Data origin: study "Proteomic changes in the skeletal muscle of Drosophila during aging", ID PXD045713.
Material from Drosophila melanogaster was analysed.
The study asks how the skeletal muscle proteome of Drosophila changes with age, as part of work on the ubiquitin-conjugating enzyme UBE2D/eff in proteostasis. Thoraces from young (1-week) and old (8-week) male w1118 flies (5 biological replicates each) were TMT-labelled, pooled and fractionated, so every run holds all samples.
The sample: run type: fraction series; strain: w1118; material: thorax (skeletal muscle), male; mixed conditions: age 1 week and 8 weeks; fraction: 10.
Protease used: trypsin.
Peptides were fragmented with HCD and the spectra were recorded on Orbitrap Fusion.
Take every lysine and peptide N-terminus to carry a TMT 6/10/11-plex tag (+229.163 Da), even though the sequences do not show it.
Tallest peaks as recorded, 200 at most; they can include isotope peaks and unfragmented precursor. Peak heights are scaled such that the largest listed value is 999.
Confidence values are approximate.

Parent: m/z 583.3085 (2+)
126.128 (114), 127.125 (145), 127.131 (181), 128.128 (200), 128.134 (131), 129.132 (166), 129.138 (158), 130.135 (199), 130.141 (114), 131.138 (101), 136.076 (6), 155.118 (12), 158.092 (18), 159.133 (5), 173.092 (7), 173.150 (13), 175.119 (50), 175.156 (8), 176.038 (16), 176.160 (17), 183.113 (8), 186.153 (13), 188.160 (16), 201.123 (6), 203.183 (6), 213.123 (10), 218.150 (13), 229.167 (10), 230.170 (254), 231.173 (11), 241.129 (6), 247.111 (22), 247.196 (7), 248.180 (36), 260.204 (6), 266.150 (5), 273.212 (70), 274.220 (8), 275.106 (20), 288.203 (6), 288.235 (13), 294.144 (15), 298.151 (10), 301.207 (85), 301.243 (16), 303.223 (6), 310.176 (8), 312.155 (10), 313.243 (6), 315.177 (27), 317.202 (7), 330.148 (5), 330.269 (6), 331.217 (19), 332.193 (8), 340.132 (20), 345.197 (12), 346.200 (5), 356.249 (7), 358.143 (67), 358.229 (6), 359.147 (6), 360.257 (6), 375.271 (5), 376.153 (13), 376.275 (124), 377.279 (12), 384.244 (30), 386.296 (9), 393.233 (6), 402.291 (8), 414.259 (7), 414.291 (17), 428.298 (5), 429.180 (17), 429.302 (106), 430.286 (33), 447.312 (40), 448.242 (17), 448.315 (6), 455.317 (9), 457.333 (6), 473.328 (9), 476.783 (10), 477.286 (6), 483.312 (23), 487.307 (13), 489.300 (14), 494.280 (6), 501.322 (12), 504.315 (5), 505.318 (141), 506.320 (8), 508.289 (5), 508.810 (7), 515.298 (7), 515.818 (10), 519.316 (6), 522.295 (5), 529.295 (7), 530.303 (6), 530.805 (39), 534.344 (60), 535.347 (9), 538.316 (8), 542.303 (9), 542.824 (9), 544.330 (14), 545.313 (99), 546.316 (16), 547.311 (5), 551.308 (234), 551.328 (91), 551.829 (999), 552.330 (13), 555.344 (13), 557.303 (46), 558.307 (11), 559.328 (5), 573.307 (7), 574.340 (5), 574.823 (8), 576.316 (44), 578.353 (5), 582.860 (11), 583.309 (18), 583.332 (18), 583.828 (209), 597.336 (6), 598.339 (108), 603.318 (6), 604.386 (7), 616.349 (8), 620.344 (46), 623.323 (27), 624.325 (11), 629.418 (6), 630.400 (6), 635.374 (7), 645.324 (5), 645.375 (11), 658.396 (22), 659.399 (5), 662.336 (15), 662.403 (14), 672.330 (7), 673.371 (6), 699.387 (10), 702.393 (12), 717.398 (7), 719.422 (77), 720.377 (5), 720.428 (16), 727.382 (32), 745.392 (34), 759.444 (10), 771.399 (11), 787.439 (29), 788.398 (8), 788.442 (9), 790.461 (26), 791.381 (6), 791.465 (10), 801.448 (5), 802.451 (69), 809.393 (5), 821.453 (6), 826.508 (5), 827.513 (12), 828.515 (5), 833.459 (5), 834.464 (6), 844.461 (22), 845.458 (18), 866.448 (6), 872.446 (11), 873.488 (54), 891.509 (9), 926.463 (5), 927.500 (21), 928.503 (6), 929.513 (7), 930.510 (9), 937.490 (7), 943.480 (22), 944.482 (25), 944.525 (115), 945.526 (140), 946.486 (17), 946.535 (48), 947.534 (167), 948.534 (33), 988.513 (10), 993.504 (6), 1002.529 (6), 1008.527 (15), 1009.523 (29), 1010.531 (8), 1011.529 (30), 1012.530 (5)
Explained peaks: 175.119 = y1, 331.217 = b1, 430.286 = b2, 545.313 = b3, 658.396 = b4, 787.439 = b5, 844.461 = b6, 158.092 = y1-NH3, 315.177 = y3-CH4SO, 557.303 = y5-CH4SO, 672.330 = y6-CH4SO, 771.399 = y7-CH4SO, 927.500 = b7-CH4SO, 303.223 = a1, 402.291 = a2, 630.400 = a4, 759.444 = a5, 551.308 = parent-CH4SO++, 583.309 = parent++, 230.170 = intact tag, 126.128 = reporter ion, 127.125 = reporter ion, 127.131 = reporter ion, 128.128 = reporter ion, 128.134 = reporter ion, 129.132 = reporter ion, 129.138 = reporter ion, 130.135 = reporter ion, 130.141 = reporter ion, 131.138 = reporter ion, 231.173 = intact tag M+1, 546.316 = b3 M+1, 558.307 = y5-CH4SO M+1, 659.399 = b4 M+1, 788.442 = b5 M+1, 845.458 = b6 M+1, 928.503 = b7-CH4SO M+1, 929.513 = b7-CH4SO M+2
Sequence: TVDIEGM(ox)R
Posterior probability: 0.90
Close rivals: -
Mods: oxidation on M7
Chemical formula: C45[13C]4H85N12[15N]O17S
Bond coverage: 7 of 7
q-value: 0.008
Source protein: LD21953p (Rab35, Q9W5X0)
Residues: 49-56
Species: Drosophila melanogaster
Observed mass: 1164.602 Da
Residues whose order the peaks leave open: none